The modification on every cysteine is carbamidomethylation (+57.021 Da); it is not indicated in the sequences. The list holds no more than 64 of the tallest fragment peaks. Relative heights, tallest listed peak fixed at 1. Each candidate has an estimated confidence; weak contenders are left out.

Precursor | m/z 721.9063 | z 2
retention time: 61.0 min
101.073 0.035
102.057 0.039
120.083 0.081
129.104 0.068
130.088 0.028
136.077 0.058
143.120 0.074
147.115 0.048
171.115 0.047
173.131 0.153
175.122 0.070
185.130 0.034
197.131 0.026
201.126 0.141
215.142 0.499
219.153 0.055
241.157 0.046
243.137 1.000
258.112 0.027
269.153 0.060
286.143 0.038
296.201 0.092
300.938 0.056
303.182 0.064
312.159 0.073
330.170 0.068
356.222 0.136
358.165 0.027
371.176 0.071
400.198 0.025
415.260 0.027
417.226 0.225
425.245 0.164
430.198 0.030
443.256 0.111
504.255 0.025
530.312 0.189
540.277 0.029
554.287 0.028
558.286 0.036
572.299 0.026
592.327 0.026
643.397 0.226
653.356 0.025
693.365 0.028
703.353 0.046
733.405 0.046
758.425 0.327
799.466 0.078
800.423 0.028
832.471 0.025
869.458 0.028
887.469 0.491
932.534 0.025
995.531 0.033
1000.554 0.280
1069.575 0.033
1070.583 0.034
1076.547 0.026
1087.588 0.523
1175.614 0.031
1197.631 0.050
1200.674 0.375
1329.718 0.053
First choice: IELSLEDLLNQR
How sure: 99%
Formula: C62H107N17O22; Calculated mass: 1441.7777 Da; Protein match: Diaminopimelate epimerase (dapF, A0AAW9K2Y6); Measured neutral mass: 1441.798 Da; Order taken from the database: none
Assigned peaks:
243.14 → b2
1087.59 → y9
215.14 → a2
887.47 → y7
1200.67 → y10
758.43 → y6
1000.55 → y8
643.40 → y5
417.23 → y3
530.31 → y4
425.25 → b4-H2O
173.13 → internal LS-CO
201.13 → internal LS
356.22 → b3
443.26 → b4
312.16 → internal ELS-H2O
175.12 → y1
330.17 → internal ELS
303.18 → y2
1329.72 → y11
102.06 → immonium E
101.07 → immonium Q
1070.58 → y9-H2O M+1
1069.58 → y9-H2O
869.46 → y7-H2O
415.26 → a4
358.17 → internal LED
592.33 → y10-NH3++
400.20 → y3-NH3

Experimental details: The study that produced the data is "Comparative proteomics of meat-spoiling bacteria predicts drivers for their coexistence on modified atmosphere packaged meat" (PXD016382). Sample details: material: bacterial cells; medium: meat simulation medium; time: exponential growth phase. Protein cleavage by trypsin. Instrument used: Q Exactive HF-X. Fragmentation used: HCD.